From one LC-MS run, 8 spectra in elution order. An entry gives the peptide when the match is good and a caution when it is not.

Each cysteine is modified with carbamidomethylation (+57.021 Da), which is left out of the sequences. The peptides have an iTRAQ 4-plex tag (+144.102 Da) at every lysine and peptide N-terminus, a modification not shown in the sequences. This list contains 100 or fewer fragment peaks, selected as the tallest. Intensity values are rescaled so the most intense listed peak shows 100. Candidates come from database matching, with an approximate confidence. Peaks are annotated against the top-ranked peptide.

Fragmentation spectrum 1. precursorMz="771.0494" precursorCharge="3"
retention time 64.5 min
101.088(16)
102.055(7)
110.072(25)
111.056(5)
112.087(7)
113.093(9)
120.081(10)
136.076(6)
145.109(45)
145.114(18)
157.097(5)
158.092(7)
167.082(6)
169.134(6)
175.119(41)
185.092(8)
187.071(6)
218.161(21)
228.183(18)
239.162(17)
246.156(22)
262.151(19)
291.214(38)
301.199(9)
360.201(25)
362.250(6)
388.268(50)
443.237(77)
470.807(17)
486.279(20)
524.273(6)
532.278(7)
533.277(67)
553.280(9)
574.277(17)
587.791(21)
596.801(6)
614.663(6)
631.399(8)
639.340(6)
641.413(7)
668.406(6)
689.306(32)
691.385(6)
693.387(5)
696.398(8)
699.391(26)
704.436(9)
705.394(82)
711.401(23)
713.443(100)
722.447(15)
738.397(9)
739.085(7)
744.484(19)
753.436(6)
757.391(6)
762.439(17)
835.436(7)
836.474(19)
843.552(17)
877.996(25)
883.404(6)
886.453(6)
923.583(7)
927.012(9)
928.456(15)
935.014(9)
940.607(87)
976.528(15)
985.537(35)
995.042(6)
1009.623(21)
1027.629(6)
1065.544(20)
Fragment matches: y_1 +K = 291.214 | y_2 +P = 388.268 | y_4 +SR = 631.399 | y_5 +I = 744.484 | y_6 +V = 843.552 | y_7 +P = 940.607 | y_7++ = 470.807 | y_8 +S = 1027.629 | y_11++ +GS[+79.9663]K = 762.439 | b_1 +T = 246.156 | b_2 +N = 360.201 | y_7-NH3 = 923.583 | y_8-H2O = 1009.623 | y_9-H2O++ = 641.413 | y_11-H3PO4++ = 713.443 | y_13-H3PO4++ = 836.474 | b_3-H3PO4 = 443.237 | b_4-H3PO4 = 574.277 | b_5-H3PO4 = 689.306 | a_1 = 218.161 | int SP-CO = 157.097 | int SP-H2O = 167.082 | int SP = 185.092 | immonium R-NH3 = 112.087 | cleaved tag = 145.109
Proposed sequence: TNT[+79.9663]MN[+0.9840]GS[+79.9663]KSPVISRPK isolated at M+1 (0.85); alternatively something else (0.15)
Explained intensity: 48%
Bonds covered: 10 of 15
Taxon: Mus musculus
Neutral mass: 2310.126 Da (M+1 peak)

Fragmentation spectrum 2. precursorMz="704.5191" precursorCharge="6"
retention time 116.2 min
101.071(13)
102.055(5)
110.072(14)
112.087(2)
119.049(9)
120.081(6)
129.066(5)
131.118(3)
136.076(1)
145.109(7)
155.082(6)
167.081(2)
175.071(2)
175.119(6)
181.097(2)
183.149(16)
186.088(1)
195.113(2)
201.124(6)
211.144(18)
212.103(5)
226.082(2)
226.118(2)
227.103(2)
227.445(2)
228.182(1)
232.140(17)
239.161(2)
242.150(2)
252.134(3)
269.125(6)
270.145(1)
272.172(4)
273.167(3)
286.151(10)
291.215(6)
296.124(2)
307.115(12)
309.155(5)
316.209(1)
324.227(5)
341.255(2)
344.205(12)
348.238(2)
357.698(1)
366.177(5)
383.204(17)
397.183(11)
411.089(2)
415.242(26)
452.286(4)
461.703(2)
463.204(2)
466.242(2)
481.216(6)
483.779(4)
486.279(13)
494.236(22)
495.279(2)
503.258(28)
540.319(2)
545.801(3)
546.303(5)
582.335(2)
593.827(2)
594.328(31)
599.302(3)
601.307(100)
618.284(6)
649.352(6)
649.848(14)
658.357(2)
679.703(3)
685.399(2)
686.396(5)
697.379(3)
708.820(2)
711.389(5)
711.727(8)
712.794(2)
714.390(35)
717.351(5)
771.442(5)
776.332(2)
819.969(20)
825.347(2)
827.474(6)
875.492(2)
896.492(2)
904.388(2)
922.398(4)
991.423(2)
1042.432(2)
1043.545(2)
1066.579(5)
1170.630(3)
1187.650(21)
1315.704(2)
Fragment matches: y_1 +R = 175.119 | y_2 +G = 232.140 | y_3++ +E = 181.097 | y_5 +AA = 503.258 | y_5++ = 252.134 | y_6 +D = 618.284 | y_7 +V = 717.351 | y_8++ +K = 495.279 | y_9++ +T = 545.801 | y_10 +P = 1187.650 | y_10++ = 594.328 | y_11 +Q = 1315.704 | y_11++ = 658.357 | y_13++ +LL = 771.442 | y_14++ +P = 819.969 | y_20++ = 1066.579 | y_20+++ = 711.389 | b_2 +GA = 273.167 | b_3 +A = 344.205 | b_4 +A = 415.242 | b_5 +A = 486.279 | b_6 +D = 601.307 | b_7 +L = 714.390 | b_8 +L = 827.474 | y_10-NH3 = 1170.630 | y_11-H2O++ = 649.352 | y_11-NH3++ = 649.848 | y_15-NH3++ = 875.492 | b_9-H2O = 896.492 | b_18-NH3++ = 922.398 | a_3 = 316.209 | a_7 = 686.396 | int PG = 155.082 | int SS = 175.071 | int PL-CO = 183.149 | int GQ = 186.088 | int PP = 195.113 | int LS = 201.124 | int PL = 211.144 | int PGG = 212.103 | int QP = 226.118 | int PE = 227.103 | int LQ = 242.150 | int PGGG = 269.125 | int PPGG = 309.155 | int PLL = 324.227 | int PPGGG = 366.177 | int PGGGQ = 397.183 | int QPLL = 452.286 | int PPGGGQ = 494.236 | int PTKVD = 685.399 | immonium Q = 101.071 | immonium E = 102.055 | immonium H = 110.072 | immonium R-NH3 = 112.087 | cleaved tag = 145.109 | y_9++ 13C = 546.303 | y_20+++ 13C = 711.727
Proposed sequence: GAAAADLLSSS[+79.9663]PESQHGGTQPPGGGQPLLQPTKVDAAEGR isolated at M+1 (0.50); alternatively GAAAADLLS[+79.9663]SSPESQHGGTQPPGGGQPLLQPTKVDAAEGR isolated at M+1 (0.15); alternatively GAAAADLLSSSPES[+79.9663]QHGGTQPPGGGQPLLQPTKVDAAEGR isolated at M+1 (0.10); alternatively GAAAADLLSS[+79.9663]SPESQHGGTQPPGGGQPLLQPTKVDAAEGR isolated at M+1 (0.10)
The fragments leave the site open.
Taxon: Mus musculus
Neutral mass: 4221.071 Da (M+1 peak)

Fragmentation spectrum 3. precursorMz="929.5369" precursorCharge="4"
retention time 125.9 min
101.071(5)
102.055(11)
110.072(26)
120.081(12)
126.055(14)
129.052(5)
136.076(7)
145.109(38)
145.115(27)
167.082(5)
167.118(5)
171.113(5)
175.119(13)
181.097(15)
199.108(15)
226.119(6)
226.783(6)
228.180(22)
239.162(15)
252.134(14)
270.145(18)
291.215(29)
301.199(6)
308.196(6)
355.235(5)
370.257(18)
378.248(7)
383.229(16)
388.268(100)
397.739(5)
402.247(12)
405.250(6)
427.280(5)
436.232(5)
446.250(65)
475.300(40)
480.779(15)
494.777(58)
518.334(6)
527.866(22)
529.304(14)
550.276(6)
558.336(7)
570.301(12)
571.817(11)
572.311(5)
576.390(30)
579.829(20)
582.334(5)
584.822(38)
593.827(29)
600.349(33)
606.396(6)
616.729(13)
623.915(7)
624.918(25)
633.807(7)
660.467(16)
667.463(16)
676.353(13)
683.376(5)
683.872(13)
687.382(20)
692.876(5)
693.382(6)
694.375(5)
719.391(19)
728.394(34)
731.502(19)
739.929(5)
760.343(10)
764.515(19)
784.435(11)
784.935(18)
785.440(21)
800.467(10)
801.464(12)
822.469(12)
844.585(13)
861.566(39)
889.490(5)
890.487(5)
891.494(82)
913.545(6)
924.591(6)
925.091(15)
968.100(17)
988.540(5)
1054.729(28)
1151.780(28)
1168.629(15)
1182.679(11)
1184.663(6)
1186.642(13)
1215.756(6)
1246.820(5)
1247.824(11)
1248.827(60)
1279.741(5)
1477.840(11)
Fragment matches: y_1 +K = 291.215 | y_2 +P = 388.268 | y_3 +K = 660.467 | y_4 +A = 731.502 | y_5 +L = 844.585 | y_7 +PL = 1054.729 | y_7++ = 527.866 | y_8 +P = 1151.780 | y_8++ = 576.390 | y_9 +P = 1248.827 | y_9++ = 624.918 | y_13++ = 924.591 | y_13+++ = 616.729 | y_14++ +S = 968.100 | y_19++ = 1215.756 | b_3 +AYG = 436.232 | b_4 +N = 550.276 | b_5 +K = 822.469 | y_2-H2O = 370.257 | b_6-H3PO4 = 891.494 | b_6-H3PO4++ = 446.250 | b_7-H3PO4 = 988.540 | b_7-H3PO4++ = 494.777 | b_9-H3PO4 = 1186.642 | b_9-H3PO4++ = 593.827 | b_9-H2O++ = 633.807 | b_11-H3PO4++ = 692.876 | b_12-H3PO4++ = 728.394 | b_13-H3PO4++ = 784.935 | b_19-H3PO4++ = 1184.663 | int PT-CO = 171.113 | int PT-H2O = 181.097 | int PT = 199.108 | int PTA-H2O = 252.134 | int PTA = 270.145 | int PPL = 308.196 | int PTAL = 383.229 | int KE = 402.247 | int PPPL = 405.250 | int PPPLL = 518.334 | int SPTK = 558.336 | int PTKE = 600.349 | int PLLAK = 667.463 | int PPLLAK = 764.515 | immonium E = 102.055 | immonium Y = 136.076 | cleaved tag = 145.109 | b_11-H3PO4++ 13C = 693.382 | b_13-H3PO4++ 13C = 785.440 | y_13++ 13C = 925.091
Proposed sequence: AYGNKS[+79.9663]PPTPTALLSPTKEPPPLLAKPK isolated at M+1 (0.99)
Explained intensity: 64%
Bonds covered: 14 of 27
Taxon: Mus musculus
Neutral mass: 3714.118 Da (M+1 peak)

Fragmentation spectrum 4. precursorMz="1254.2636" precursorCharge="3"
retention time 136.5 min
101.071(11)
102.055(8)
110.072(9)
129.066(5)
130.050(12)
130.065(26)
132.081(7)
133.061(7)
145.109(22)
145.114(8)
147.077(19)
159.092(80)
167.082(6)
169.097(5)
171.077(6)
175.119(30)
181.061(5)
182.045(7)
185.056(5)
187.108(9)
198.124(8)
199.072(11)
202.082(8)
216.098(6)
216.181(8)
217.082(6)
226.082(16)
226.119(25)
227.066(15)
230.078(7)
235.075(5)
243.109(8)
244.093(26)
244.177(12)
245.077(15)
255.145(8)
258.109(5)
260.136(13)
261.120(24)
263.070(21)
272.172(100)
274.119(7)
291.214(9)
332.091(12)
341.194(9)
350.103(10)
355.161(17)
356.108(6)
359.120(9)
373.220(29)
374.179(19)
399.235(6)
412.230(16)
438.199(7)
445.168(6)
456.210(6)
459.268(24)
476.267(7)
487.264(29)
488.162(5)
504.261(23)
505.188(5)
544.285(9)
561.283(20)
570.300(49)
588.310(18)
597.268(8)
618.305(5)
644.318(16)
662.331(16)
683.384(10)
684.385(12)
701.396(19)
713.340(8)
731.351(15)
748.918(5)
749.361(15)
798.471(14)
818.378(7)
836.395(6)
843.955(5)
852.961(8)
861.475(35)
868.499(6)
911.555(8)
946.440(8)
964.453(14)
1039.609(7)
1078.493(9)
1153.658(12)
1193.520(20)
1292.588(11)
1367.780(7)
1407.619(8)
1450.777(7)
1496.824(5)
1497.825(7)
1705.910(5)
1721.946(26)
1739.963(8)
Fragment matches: y_1 +R = 175.119 | y_2 +P = 272.172 | b_1 +V = 244.177 | b_2 +E = 373.220 | b_3 +M = 504.261 | b_4 +G = 561.283 | b_5 +T = 662.331 | b_6 +S = 749.361 | b_7 +S = 836.395 | b_8 +Q = 964.453 | b_9 +N = 1078.493 | b_10 +D = 1193.520 | b_11 +V = 1292.588 | b_12 +D = 1407.619 | y_2-NH3 = 255.145 | y_3-H3PO4 = 341.194 | y_4-H3PO4 = 412.230 | y_6-H3PO4 = 798.471 | y_7-H3PO4 = 911.555 | y_8-H3PO4 = 1039.609 | y_9-H3PO4 = 1153.658 | y_11-H3PO4 = 1367.780 | y_12-H3PO4 = 1496.824 | y_12-H3PO4++ = 748.918 | y_14-H3PO4 = 1721.946 | y_14-H3PO4++ = 861.475 | b_5-H2O = 644.318 | b_6-H2O = 731.351 | b_7-H2O = 818.378 | b_8-H2O = 946.440 | a_1 = 216.181 | a_3 = 476.267 | int PQ-CO = 198.124 | int ND-CO = 202.082 | int SQ = 216.098 | int PQ = 226.119 | int ND = 230.078 | int M[+15.9949]S = 235.075 | int QN = 243.109 | int QE = 258.109 | int DM[+15.9949] = 263.070 | int SW = 274.119 | int DM[+15.9949]S-H2O = 332.091 | int DM[+15.9949]S = 350.103 | int PQE = 355.161 | int SQND = 445.168 | int PQET = 456.210 | immonium Q = 101.071 | immonium E = 102.055 | immonium W = 159.092 | cleaved tag = 145.109 | y_12-H3PO4 13C = 1497.825
Proposed sequence: VEMGTSSQNDVDM[+15.9949]SWIPQETLNQINKAS[+79.9663]PR isolated at M+1 (0.99)
Explained intensity: 59%
Bonds covered: 14 of 29
Taxon: Mus musculus
Neutral mass: 3759.769 Da (M+1 peak)

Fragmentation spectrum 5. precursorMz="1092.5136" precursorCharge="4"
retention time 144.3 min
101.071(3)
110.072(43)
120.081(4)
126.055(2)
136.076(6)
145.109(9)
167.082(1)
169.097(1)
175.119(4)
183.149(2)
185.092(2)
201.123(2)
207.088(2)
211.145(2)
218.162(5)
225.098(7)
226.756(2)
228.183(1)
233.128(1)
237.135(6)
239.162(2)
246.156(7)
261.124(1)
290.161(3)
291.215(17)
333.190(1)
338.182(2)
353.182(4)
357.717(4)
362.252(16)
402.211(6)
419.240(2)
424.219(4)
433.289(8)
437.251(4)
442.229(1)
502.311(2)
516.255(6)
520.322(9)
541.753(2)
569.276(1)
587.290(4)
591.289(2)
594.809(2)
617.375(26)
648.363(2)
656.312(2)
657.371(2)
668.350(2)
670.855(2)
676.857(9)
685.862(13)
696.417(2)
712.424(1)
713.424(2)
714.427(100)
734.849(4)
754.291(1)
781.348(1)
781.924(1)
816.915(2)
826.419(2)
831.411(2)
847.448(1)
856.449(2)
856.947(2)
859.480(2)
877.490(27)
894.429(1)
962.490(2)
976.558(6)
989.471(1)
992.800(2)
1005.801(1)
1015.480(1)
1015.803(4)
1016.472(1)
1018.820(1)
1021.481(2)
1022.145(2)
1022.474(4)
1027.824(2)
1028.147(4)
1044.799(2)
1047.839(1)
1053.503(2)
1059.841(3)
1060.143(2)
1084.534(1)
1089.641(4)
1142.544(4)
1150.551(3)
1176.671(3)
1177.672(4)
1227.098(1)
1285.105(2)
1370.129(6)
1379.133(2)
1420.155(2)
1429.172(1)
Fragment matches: y_1 +K = 291.215 | y_2 +A = 362.252 | y_3 +A = 433.289 | y_4 +S = 520.322 | y_5 +P = 617.375 | y_6 +P = 714.427 | y_6++ = 357.717 | y_7 +Y = 877.490 | y_8 +V = 976.558 | y_9 +L = 1089.641 | y_10 +S = 1176.671 | y_11++ +H = 657.371 | b_1 +T = 246.156 | b_2 +S = 333.190 | y_4-H2O = 502.311 | y_6-H2O = 696.417 | y_7-H2O = 859.480 | y_11-H2O++ = 648.363 | b_3-H3PO4 = 402.211 | b_4-H3PO4 = 516.255 | b_5-H3PO4 = 587.290 | b_6-H2O = 754.291 | b_11-H3PO4++ = 594.809 | b_13-H3PO4++ = 734.849 | a_1 = 218.162 | int PS-H2O = 167.082 | int PI-CO = 183.149 | int PS = 185.092 | int IS = 201.123 | int HS-H2O = 207.088 | int PI = 211.145 | int HS = 225.098 | int YP-CO = 233.128 | int VH = 237.135 | int YP = 261.124 | int HSL = 338.182 | int PPSA = 353.182 | int PPSAA = 424.219 | int VHSL = 437.251 | immonium Q = 101.071 | immonium H = 110.072 | immonium Y = 136.076 | cleaved tag = 145.109 | y_10 13C = 1177.672
Proposed sequence: TSS[+79.9663]NASTISGRLS[+79.9663]PIMTEQDDLGDGDVHSLVYPPSAAK isolated at M+2 (0.75); alternatively TSS[+79.9663]NAS[+79.9663]TISGRLSPIMTEQDDLGDGDVHSLVYPPSAAK isolated at M+2 (0.10)
The fragments leave the site open.
Taxon: Mus musculus
Neutral mass: 4366.025 Da (M+2 peak)

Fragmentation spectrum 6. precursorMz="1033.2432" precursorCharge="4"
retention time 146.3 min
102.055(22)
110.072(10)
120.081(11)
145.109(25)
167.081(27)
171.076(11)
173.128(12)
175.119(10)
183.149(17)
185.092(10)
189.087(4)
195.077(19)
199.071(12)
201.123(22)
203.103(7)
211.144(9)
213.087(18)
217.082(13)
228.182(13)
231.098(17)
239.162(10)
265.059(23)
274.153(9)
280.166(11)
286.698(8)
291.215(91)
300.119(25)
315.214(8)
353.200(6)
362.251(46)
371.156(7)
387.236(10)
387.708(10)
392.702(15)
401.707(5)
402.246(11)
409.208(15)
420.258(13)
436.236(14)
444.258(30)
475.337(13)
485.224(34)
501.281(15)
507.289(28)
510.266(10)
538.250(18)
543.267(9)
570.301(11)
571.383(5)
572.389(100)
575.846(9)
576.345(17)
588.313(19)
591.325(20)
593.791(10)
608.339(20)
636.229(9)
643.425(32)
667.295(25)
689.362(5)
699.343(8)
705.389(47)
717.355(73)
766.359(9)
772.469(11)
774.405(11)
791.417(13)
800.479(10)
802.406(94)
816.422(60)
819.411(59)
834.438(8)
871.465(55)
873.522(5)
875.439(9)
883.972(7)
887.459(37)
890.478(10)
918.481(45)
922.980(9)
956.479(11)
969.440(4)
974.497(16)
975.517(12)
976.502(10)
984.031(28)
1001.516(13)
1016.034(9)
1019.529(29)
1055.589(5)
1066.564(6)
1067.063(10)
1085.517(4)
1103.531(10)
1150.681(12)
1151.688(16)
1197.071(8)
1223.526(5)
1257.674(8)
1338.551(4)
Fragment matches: y_1 +K = 291.215 | y_2 +A = 362.251 | y_3 +L = 475.337 | y_4 +P = 572.389 | y_4++ = 286.698 | y_5 +A = 643.425 | y_6 +E = 772.469 | y_7 +T = 873.522 | y_11 = 1257.674 | b_2 +VA = 315.214 | b_3 +E = 444.258 | b_4 +F = 591.325 | b_6 +NN = 819.411 | b_7 +V = 918.481 | b_8 +T = 1019.529 | y_9-H2O = 1055.589 | b_8-H2O = 1001.516 | a_6 = 791.417 | int PLS[+79.9663]EE = 636.229 | immonium E = 102.055 | immonium F = 120.081 | cleaved tag = 145.109
Proposed sequence: VAEFNNVTPLS[+79.9663]EEEVTSVKDM[+15.9949]S[+79.9663]PSAETEAPLAK isolated at M+2 (0.25); alternatively VAEFNNVTPLSEEEVTS[+79.9663]VKDM[+15.9949]S[+79.9663]PSAETEAPLAK isolated at M+2 (0.20); alternatively VAEFNNVTPLSEEEVT[+79.9663]SVKDM[+15.9949]S[+79.9663]PSAETEAPLAK isolated at M+2 (0.15); alternatively VAEFNNVTPLS[+79.9663]EEEVTS[+79.9663]VKDM[+15.9949]SPSAETEAPLAK isolated at M+2 (0.05); alternatively something else (0.35)
The fragments leave the site open.
Neutral mass: 4128.944 Da (M+2 peak)

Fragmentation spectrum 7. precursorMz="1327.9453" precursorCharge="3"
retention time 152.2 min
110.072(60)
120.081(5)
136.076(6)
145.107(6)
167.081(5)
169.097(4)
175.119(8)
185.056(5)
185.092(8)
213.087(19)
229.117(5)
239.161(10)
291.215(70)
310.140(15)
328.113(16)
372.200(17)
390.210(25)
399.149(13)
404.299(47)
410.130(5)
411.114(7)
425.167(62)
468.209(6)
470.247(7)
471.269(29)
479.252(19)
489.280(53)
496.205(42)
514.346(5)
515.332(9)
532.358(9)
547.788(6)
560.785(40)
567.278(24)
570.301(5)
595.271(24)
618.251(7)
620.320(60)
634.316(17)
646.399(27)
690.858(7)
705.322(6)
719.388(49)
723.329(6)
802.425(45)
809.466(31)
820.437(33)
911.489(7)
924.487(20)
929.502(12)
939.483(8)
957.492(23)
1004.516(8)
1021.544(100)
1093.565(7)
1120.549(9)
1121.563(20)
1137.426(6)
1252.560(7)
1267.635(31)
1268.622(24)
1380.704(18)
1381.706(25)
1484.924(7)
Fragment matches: y_1 +K = 291.215 | y_2 +L = 404.299 | y_3 +Q = 532.358 | y_4 +N = 646.399 | y_5 +Y = 809.466 | y_6 +D = 924.487 | y_7 +P = 1021.544 | b_3 +GTS = 390.210 | b_4 +V = 489.280 | b_5 +M = 620.320 | b_6 +V = 719.388 | b_7 +T = 820.437 | b_8 +H = 957.492 | b_8++ = 479.252 | b_9 +Y = 1120.549 | b_9++ = 560.785 | b_10 +F = 1267.635 | b_10++ = 634.316 | b_11 +L = 1380.704 | b_11++ = 690.858 | y_3-H2O = 514.346 | y_3-NH3 = 515.332 | y_7-NH3 = 1004.516 | b_3-H2O = 372.200 | b_4-H2O = 471.269 | b_7-H2O = 802.425 | b_8-H2O = 939.483 | b_8-H2O++ = 470.247 | a_8 = 929.502 | int PD-CO = 185.092 | int PD = 213.087 | int PPD = 310.140 | int PDD = 328.113 | int PDDA = 399.149 | int PPDD = 425.167 | int PPDDA = 496.205 | int PPDDAV = 595.271 | int PDYNQ = 618.251 | immonium H = 110.072 | immonium F = 120.081 | immonium Y = 136.076 | b_9 13C = 1121.563 | b_11 13C = 1381.706
Proposed sequence: GTSVMVTHYFLPPDDAVQSDDDS[+79.9663]GTVPDYNQLK isolated at M+2 (0.40); alternatively GTSVMVTHYFLPPDDAVQS[+79.9663]DDDSGTVPDYNQLK isolated at M+2 (0.35); alternatively GTSVMVTHYFLPPDDAVQSDDDSGT[+79.9663]VPDYNQLK isolated at M+2 (0.20)
The fragments leave the site open.
Taxon: Mus musculus
Neutral mass: 3980.814 Da (M+2 peak)

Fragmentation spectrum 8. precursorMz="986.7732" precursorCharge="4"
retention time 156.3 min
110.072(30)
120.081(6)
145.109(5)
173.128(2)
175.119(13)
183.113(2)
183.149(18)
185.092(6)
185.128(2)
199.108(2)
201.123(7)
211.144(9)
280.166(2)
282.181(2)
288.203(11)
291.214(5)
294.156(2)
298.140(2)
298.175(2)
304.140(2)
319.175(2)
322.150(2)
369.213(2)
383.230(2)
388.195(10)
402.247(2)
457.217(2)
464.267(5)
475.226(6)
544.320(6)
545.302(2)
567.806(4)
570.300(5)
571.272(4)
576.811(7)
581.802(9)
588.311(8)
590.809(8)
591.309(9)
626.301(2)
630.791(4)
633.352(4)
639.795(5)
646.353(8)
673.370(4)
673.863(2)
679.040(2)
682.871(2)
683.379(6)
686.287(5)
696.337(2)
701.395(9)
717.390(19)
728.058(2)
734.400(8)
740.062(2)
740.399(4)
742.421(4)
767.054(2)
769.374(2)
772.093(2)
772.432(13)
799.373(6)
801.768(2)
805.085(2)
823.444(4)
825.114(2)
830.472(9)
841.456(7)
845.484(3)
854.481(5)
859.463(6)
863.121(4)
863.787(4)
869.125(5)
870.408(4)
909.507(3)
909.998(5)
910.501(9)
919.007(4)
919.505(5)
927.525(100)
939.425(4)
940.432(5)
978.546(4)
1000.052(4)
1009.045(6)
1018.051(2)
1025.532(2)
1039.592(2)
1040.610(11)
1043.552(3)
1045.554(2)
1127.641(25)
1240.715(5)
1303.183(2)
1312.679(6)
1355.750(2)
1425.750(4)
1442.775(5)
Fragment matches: y_1 +R = 175.119 | y_2 +L = 288.203 | y_4 +QE = 545.302 | y_5 +T = 646.353 | y_6 +A = 717.390 | y_7 +I = 830.472 | y_8 +P = 927.525 | y_8++ = 464.267 | y_9 +L = 1040.610 | y_10 +S = 1127.641 | y_11 +I = 1240.715 | y_12 +D = 1355.750 | y_13 +S = 1442.775 | b_2 +SS = 319.175 | b_5 +S[+79.9663]SL = 686.287 | b_6 +L = 799.373 | b_7 +A = 870.408 | b_11++ = 639.795 | b_12++ +I = 696.337 | y_8-H2O = 909.507 | y_8-NH3 = 910.501 | y_13-NH3 = 1425.750 | b_3-H3PO4 = 388.195 | b_4-H3PO4 = 475.226 | b_5-H3PO4 = 588.311 | b_6-H3PO4 = 701.395 | b_7-H3PO4 = 772.432 | b_8-H3PO4 = 859.463 | b_8-H2O = 939.425 | b_10-H3PO4 = 1043.552 | b_11-H3PO4++ = 590.809 | b_11-H2O++ = 630.791 | b_13-H3PO4++ = 682.871 | b_15-H3PO4++ = 854.481 | b_16-H3PO4++ = 919.007 | b_18-H3PO4++ = 1018.051 | b_24-H3PO4++ = 1303.183 | int SL-CO = 173.128 | int SL-H2O = 183.113 | int LP-CO = 183.149 | int SP = 185.092 | int LA = 185.128 | int PT = 199.108 | int SL = 201.123 | int LP = 211.144 | int PSI-H2O = 280.166 | int PIA = 282.181 | int PSI = 298.175 | int PSH-H2O = 304.140 | int PSH = 322.150 | int LASP = 369.213 | int PIAT = 383.230 | int KE = 402.247 | int AAKE = 544.320 | int PSIASD = 571.272 | immonium H = 110.072 | cleaved tag = 145.109 | b_11-H3PO4++ 13C = 591.309 | b_16-H3PO4++ 13C = 919.505 | b_8-H2O 13C = 940.432
Proposed sequence: SSS[+79.9663]SLLASPSHIAAKEPTPSIASDISLPIATQELR isolated at M+1 (0.65); alternatively SSSS[+79.9663]LLASPSHIAAKEPTPSIASDISLPIATQELR isolated at M+1 (0.25); alternatively SS[+79.9663]SSLLASPSHIAAKEPTPSIASDISLPIATQELR isolated at M+1 (0.05)
The fragments leave the site open.
Taxon: Mus musculus
Neutral mass: 3943.064 Da (M+1 peak)

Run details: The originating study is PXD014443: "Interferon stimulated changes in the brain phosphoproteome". The biological source of the sample is Mus musculus. The sample: material: primary astrocytes; extract: singly phosphorylated peptides; fraction: 2. The sample was digested using trypsin. The experiment used Q Exactive as its mass spectrometer.